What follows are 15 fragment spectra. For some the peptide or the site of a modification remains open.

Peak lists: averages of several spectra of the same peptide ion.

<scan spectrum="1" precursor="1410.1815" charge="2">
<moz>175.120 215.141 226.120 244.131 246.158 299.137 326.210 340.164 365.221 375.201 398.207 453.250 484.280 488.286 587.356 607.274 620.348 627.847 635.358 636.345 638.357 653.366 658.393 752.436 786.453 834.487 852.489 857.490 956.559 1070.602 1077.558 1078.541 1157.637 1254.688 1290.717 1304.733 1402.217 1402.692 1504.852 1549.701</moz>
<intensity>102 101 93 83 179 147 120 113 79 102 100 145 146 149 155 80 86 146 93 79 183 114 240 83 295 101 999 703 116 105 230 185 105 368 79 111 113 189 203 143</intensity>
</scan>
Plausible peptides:
1. ASYTM[Oxidation]EFLKYDEAPSNVAQAVIEAR (prob. 99%)
Fragment assignments: [(175.120, "y1"), (246.158, "y2"), (375.201, "y3"), (488.286, "y4"), (587.356, "y5"), (658.393, "y6"), (786.453, "y7"), (857.490, "y8"), (956.559, "y9"), (1070.602, "y10"), (1157.637, "y11"), (1254.688, "y12"), (627.847, "y12^2"), (299.137, "int(PSN)"), (398.207, "int(PSNV)")]

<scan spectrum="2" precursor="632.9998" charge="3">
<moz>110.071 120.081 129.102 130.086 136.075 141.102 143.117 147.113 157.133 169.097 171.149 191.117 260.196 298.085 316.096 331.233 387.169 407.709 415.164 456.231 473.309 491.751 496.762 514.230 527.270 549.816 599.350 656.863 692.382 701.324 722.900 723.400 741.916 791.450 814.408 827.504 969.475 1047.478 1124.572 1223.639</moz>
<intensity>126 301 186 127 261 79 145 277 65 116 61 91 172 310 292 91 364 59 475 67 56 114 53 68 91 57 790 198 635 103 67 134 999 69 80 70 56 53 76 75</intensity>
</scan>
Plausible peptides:
1. C[Pyro-carbamidomethyl]TAVVADVRDPASVAAAIK (prob. 99%)
Fragment assignments: [(147.113, "y1"), (260.196, "y2"), (331.233, "y3"), (473.309, "y5"), (827.504, "y9"), (549.816, "y11^2"), (599.350, "y12^2"), (656.863, "y13^2"), (692.382, "y14^2"), (741.916, "y15^2"), (791.450, "y16^2"), (316.096, "b3"), (415.164, "b4"), (514.230, "b5"), (129.102, "y1-H2O"), (130.086, "y1-NH3"), (298.085, "b3-H2O"), (387.169, "a4"), (141.102, "int(PA-CO)"), (169.097, "int(PA)")]

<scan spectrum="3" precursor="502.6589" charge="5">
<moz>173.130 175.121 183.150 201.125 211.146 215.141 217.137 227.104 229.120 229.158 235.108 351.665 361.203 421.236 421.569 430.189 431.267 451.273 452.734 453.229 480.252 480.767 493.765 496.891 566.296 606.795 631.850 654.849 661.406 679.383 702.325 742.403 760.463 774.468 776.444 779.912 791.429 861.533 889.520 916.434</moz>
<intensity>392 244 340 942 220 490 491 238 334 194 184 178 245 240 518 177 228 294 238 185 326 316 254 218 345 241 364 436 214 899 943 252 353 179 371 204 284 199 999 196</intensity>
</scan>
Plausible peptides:
1. ATDGHVAWLGKELLGMKPDEWR (prob. 60%)
Fragment assignments: [(175.121, "y1"), (361.203, "y2"), (702.325, "y5"), (351.665, "y5^2"), (566.296, "y9^2"), (779.912, "y13^2"), (742.403, "y12-H2O^2")]

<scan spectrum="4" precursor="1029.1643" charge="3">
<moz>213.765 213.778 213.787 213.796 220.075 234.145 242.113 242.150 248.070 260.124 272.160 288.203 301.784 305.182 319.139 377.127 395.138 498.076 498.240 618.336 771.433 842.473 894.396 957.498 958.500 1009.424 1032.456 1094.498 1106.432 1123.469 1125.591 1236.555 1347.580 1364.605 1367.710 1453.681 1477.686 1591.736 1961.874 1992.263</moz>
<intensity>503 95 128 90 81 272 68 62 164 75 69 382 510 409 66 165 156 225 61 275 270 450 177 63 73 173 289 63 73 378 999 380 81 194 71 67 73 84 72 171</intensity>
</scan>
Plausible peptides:
1. C[Carbamidomethyl]SFSELGISDDHSGIIELPADAPIGTDIR (prob. 90%)
Fragment assignments: [(288.203, "y2"), (771.433, "y7"), (842.473, "y8"), (957.498, "y9"), (1125.591, "y11"), (1367.710, "y13"), (248.070, "b2"), (395.138, "b3"), (894.396, "b8"), (377.127, "b3-H2O"), (220.075, "a2"), (272.160, "int(IGT)"), (958.500, "y9 iso1")]

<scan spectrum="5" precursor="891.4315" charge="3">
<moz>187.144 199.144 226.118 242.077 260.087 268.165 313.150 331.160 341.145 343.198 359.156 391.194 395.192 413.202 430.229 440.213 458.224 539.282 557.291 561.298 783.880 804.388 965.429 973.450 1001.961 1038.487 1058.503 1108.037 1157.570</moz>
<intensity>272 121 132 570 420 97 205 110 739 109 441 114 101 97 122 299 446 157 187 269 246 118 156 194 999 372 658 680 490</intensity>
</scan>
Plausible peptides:
1. DGSVVVLGYTDRIGSDAYN[Deamidated]QGLSER (prob. 90%)
Fragment assignments: [(391.194, "y3"), (561.298, "y5"), (804.388, "y7"), (1038.487, "y9"), (783.880, "y14^2"), (973.450, "y17^2"), (1001.961, "y18^2"), (1058.503, "y19^2"), (1108.037, "y20^2"), (1157.570, "y21^2"), (260.087, "b3"), (359.156, "b4"), (458.224, "b5"), (557.291, "b6"), (242.077, "b3-H2O"), (341.145, "b4-H2O"), (440.213, "b5-H2O"), (539.282, "b6-H2O"), (331.160, "a4"), (430.229, "a5"), (199.144, "int(VV)"), (343.198, "int(GSVV)")]

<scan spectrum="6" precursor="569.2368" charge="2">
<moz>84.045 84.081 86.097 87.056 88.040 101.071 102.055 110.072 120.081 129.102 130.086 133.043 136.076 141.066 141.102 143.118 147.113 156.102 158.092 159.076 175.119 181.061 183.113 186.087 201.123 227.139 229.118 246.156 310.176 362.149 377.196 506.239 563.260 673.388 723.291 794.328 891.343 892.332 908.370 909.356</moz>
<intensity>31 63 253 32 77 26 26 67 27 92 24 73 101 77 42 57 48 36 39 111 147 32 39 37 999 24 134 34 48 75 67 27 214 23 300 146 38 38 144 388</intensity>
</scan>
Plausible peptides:
1. DIN[Deamidated]AC[Carbamidomethyl]GEMAR (prob. 99%)
Fragment assignments: [(175.119, "y1"), (246.156, "y2"), (377.196, "y3"), (506.239, "y4"), (563.260, "y5"), (723.291, "y6"), (362.149, "y6^2"), (794.328, "y7"), (909.356, "y8"), (229.118, "b2"), (158.092, "y1-NH3"), (891.343, "y8-H2O"), (88.040, "a1"), (201.123, "a2"), (84.045, "imm. E-H2O"), (86.097, "imm. L/I"), (102.055, "imm. E"), (133.043, "imm. C(cam)"), (892.332, "y8-H2O iso1")]

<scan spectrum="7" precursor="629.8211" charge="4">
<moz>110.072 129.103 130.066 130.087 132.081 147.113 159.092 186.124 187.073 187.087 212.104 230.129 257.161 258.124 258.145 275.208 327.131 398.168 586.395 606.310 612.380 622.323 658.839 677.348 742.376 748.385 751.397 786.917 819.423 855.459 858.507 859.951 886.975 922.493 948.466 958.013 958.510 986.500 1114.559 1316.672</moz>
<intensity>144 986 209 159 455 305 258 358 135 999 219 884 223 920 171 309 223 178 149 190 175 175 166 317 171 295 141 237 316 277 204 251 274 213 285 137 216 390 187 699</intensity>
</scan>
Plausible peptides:
1. AWADGTAASLAGKPATVEAAATDDKK (prob. 99%)
Fragment assignments: [(147.113, "y1"), (275.208, "y2"), (606.310, "y5"), (677.348, "y6"), (748.385, "y7"), (819.423, "y8"), (948.466, "y9"), (1316.672, "y13"), (658.839, "y13^2"), (751.397, "y15^2"), (786.917, "y16^2"), (886.975, "y18^2"), (922.493, "y19^2"), (958.013, "y20^2"), (258.124, "b2"), (129.103, "y1-H2O"), (130.087, "y1-NH3"), (230.129, "a2"), (186.124, "int(GK)"), (187.073, "int(AD)"), (257.161, "int(AGK)"), (159.092, "imm. W"), (958.510, "y20^2 iso1")]

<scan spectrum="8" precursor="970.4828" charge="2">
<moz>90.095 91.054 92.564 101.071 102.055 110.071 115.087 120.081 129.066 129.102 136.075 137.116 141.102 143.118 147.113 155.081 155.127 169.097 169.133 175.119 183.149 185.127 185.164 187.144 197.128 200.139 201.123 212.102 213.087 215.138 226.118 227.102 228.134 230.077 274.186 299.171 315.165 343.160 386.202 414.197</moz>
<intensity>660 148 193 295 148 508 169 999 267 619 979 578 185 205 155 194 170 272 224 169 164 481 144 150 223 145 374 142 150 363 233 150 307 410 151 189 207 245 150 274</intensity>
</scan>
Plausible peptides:
1. DGGLAVLYGNFAENGCIVK (prob. 60%)
Fragment assignments: [(147.113, "y1"), (230.077, "b3"), (343.160, "b4"), (414.197, "b5"), (129.102, "y1-H2O"), (315.165, "a4"), (386.202, "a5"), (228.134, "int(GGL)"), (299.171, "int(GGLA)"), (102.055, "imm. E"), (120.081, "imm. F"), (136.075, "imm. Y")]

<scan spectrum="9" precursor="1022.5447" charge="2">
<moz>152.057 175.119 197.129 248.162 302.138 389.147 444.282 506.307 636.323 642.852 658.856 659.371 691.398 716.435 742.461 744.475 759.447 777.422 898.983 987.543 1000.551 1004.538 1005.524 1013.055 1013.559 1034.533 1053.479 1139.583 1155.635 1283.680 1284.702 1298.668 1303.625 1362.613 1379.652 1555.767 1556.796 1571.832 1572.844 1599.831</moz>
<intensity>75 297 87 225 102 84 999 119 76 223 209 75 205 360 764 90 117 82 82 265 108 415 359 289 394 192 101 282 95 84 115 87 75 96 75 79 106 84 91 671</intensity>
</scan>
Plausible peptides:
1. APRPAPTPQAPAQN[Deamidated]TTPVTK (prob. 85%)
Fragment assignments: [(248.162, "y2"), (444.282, "y4"), (691.398, "b7"), (987.543, "b10"), (1155.635, "b12"), (1283.680, "b13"), (898.983, "b18^2"), (1013.559, "precursor-H2O^2"), (1284.702, "b13 iso1")]

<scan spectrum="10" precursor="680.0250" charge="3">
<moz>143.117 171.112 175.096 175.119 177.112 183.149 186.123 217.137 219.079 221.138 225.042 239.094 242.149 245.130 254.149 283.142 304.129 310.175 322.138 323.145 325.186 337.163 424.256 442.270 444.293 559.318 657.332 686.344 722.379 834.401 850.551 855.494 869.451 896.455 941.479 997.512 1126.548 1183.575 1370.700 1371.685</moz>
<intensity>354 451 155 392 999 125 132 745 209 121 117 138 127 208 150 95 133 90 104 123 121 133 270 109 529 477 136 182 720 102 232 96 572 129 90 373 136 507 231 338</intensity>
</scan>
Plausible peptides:
1. AVATVISNVGEGAFYDGVLR (prob. 99%)
Fragment assignments: [(175.119, "y1"), (444.293, "y4"), (559.318, "y5"), (722.379, "y6"), (869.451, "y7"), (997.512, "y9"), (1126.548, "y10"), (1183.575, "y11"), (171.112, "b2"), (242.149, "b3"), (442.270, "b5"), (855.494, "b9"), (325.186, "b4-H2O"), (424.256, "b5-H2O"), (143.117, "a2")]

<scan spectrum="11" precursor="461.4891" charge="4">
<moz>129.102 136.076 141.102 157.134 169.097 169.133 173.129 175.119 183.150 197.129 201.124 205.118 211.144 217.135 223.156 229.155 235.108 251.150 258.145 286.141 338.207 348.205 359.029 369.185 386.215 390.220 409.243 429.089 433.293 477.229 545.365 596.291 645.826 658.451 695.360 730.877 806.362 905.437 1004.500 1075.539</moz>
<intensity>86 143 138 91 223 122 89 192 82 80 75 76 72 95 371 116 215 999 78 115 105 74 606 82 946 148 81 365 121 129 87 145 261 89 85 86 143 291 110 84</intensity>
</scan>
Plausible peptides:
1. DGIPAVVERLEYDPNR (prob. 90%)
Fragment assignments: [(175.119, "y1"), (386.215, "y3"), (596.291, "y9^2"), (645.826, "y10^2"), (695.360, "y11^2"), (730.877, "y12^2"), (286.141, "b3"), (369.185, "y3-NH3"), (258.145, "a3"), (136.076, "imm. Y")]

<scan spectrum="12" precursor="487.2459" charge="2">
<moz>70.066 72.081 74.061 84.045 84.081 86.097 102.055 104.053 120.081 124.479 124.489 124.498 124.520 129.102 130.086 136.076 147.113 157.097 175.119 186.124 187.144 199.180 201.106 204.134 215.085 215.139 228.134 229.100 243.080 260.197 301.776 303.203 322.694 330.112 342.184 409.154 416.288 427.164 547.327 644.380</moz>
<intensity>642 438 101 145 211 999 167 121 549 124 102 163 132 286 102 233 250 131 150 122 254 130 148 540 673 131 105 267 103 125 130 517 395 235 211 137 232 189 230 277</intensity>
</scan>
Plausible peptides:
1. C[Pyro-carbamidomethyl]VSPMIVGK (prob. 99%)
Fragment assignments: [(147.113, "y1"), (204.134, "y2"), (303.203, "y3"), (416.288, "y4"), (547.327, "y5"), (644.380, "y6"), (322.694, "y6^2"), (243.080, "b2"), (330.112, "b3"), (427.164, "b4"), (129.102, "y1-H2O"), (130.086, "y1-NH3"), (186.124, "y2-H2O"), (409.154, "b4-H2O"), (215.085, "a2"), (157.097, "int(VG)"), (201.106, "int(PM-CO)"), (229.100, "int(PM)"), (342.184, "int(PMI)"), (70.066, "imm. P"), (72.081, "imm. V"), (84.081, "imm. K-NH3"), (86.097, "imm. L/I"), (104.053, "imm. M")]

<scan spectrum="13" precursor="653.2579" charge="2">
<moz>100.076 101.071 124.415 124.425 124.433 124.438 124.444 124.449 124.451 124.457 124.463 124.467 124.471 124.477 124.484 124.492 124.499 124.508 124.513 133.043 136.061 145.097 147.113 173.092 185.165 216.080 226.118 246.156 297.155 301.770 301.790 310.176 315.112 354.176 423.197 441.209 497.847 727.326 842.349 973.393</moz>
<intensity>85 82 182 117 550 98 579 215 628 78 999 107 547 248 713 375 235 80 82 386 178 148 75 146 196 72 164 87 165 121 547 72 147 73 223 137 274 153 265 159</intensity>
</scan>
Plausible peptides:
1. ATC[Carbamidomethyl]MDSSNEYK (prob. 90%)
Fragment assignments: [(147.113, "y1"), (310.176, "y2"), (727.326, "y6"), (842.349, "y7"), (973.393, "y8"), (173.092, "b2"), (315.112, "b3-H2O"), (145.097, "a2"), (133.043, "imm. C(cam)")]

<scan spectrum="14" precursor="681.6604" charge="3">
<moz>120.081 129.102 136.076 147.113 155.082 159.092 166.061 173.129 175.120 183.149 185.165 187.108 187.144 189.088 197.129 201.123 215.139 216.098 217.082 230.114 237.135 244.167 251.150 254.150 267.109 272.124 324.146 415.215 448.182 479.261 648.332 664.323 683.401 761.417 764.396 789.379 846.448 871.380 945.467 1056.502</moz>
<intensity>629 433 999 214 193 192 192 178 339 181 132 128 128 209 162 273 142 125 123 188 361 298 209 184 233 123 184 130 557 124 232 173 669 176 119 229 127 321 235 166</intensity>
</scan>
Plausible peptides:
1. ASINTDDPGVQGVDIIHEY (prob. 60%)
Fragment assignments: [(448.182, "y3"), (789.379, "y6"), (945.467, "y8"), (871.380, "b9"), (272.124, "y4-H2O^2"), (1056.502, "y9-NH3"), (254.150, "b3-H2O"), (244.167, "a3"), (479.261, "int(DIIH)"), (136.076, "imm. Y")]

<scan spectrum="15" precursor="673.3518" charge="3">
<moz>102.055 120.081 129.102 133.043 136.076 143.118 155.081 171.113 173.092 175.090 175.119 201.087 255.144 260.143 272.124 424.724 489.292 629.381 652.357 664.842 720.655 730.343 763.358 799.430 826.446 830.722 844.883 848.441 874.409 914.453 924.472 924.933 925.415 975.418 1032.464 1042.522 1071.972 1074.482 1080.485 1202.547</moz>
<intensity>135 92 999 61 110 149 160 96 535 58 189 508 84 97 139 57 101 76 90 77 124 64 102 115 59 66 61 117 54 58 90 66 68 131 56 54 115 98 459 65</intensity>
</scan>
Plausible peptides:
1. AVEEARAVTDKPSLLMC[Carbamidomethyl]K (prob. 60%)
Fragment assignments: [(848.441, "y7"), (424.724, "y7^2"), (924.472, "y16^2"), (171.113, "b2"), (826.446, "b8"), (1042.522, "b10"), (129.102, "y1-H2O"), (143.118, "a2"), (102.055, "imm. E"), (133.043, "imm. C(cam)")]

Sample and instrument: This sample is of Escherichia coli origin. Fragmentation was carried out by HCD.